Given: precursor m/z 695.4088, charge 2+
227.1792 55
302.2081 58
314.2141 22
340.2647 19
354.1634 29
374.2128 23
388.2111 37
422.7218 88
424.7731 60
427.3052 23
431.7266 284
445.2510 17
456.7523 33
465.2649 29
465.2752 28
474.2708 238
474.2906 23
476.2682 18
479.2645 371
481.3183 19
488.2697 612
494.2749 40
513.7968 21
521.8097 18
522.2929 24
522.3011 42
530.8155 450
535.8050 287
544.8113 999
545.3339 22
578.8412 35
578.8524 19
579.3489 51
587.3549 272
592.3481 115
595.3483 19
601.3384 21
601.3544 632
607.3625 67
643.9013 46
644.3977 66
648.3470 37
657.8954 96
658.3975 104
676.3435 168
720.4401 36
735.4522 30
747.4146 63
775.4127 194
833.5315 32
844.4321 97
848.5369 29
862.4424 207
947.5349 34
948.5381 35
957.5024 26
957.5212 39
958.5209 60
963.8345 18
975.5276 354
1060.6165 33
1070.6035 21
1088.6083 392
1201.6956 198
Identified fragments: y3 at 302.2081, b3 at 354.1634, b7++ at 388.2111, b8-H2O++ at 422.7218, b8++ at 431.7266, b9-H2O++ at 479.2645, b9++ at 488.2697, b10-H2O++ at 535.8050, b10++ at 544.8113, b11-H2O++ at 592.3481, b11++ at 601.3544, a6 at 648.3470, b12++ at 657.8954, b12++ isotope at 658.3975, b6 at 676.3435, a7 at 747.4146, b7 at 775.4127, y8-H2O at 833.5315, b8-H2O at 844.4321, b8 at 862.4424, a9 at 947.5349, a9 isotope at 948.5381, b9-H2O at 957.5212, b9 at 975.5276, a10 at 1060.6165, b10-H2O at 1070.6035, b10 at 1088.6083, b11 at 1201.6956
Match: (pyro)-QELKGHVSIILLG, 99%
PTMs: cyclisation to pyroglutamate on the N-terminus; Chemical formula: C64H108N16O18; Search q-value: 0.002; Protein match: GDH/6PGL endoplasmic bifunctional protein (H6pd, Q8CFX1); Protein's organism: Mus musculus; Measured neutral mass: 1388.803 Da

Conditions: The sample was obtained from Mus musculus. No protease was used to prepare these peptides. Acquisition instrument: timsTOF HT.